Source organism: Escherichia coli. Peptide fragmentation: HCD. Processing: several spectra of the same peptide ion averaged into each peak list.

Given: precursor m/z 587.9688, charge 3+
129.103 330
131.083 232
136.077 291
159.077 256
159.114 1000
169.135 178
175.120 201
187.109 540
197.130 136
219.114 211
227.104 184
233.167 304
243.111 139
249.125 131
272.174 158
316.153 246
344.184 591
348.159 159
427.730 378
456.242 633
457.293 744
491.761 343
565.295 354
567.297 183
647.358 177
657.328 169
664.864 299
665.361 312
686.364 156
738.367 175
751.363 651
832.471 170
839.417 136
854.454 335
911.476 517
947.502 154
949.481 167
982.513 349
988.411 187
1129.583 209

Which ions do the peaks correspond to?
175.120,y1
457.293,y4
686.364,y6
854.454,y8
427.730,y8^2+
911.476,y9
456.242,y9^2+
982.513,y10
491.761,y10^2+
1129.583,y11
565.295,y11^2+
187.109,b2
316.153,b3
159.114,a2
219.114,int FA
348.159,int EFA

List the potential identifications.
SVEFAVFAGPANDPKGR
Chance of being right: 99%
Not ruled out: none close